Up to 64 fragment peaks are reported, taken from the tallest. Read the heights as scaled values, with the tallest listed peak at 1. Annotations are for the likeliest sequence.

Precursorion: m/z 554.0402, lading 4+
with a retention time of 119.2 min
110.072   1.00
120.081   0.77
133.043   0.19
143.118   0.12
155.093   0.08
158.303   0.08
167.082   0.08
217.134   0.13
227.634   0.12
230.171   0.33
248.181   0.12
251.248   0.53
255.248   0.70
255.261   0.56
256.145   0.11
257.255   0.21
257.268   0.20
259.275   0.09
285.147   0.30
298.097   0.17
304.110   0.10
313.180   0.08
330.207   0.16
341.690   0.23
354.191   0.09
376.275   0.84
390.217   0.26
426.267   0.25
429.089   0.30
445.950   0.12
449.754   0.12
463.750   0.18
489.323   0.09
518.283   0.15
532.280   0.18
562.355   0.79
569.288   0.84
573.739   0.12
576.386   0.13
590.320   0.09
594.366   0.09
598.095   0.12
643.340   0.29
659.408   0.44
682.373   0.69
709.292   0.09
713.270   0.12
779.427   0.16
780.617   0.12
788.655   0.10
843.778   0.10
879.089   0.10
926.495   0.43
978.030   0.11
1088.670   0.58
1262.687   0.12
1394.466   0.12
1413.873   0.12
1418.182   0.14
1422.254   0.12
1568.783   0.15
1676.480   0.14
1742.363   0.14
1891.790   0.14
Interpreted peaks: 376.28: y1 | 562.36: y2 | 659.41: y3 | 330.21: y3++ | 227.63: b2++ | 569.29: b3 | 285.15: b3++ | 682.37: b4 | 341.69: b4++ | 779.43: b5 | 390.22: b5++ | 926.50: b6 | 463.75: b6++ | 532.28: b7++ | 426.27: a2 | 298.10: int HC[Carbamidomethyl] | 110.07: Imm-H | 120.08: Imm-F | 133.04: Imm-C(cam) | 230.17: cleaved tag
Call: [TMT6plex]-SHDLPFHC[Carbamidomethyl]PSFPWK[TMT6plex]
ID confidence: 0.99
Alternative assignments: -
Modified residues: a TMT 6/10/11-plex tag on the N-terminus, carbamidomethylation on C8 and a TMT 6/10/11-plex tag on K14
Chemical formula: C99[13C]8H151N23[15N]2O24S
Calculated mass: 2212.1294 Da
Precursor mass error: +1.1 ppm
Intensity explained: 53%
Bonds covered: 9 of 13
Protein: Kininogen-1-like (A0A3Q2GHY2)
Protein positions: 320-333
Observed mass: 2212.132 Da

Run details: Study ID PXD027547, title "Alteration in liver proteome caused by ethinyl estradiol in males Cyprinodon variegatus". The sample was taken from Cyprinodon variegatus. Recorded for this sample: run type: fraction series; material: liver; sex: male; TMT mix: 5 ethinyl estradiol 100 ng/L pools and 5 solvent control (DMSO) pools; time: 7 days exposure. The protease used was trypsin. The instrument was LTQ Orbitrap Elite.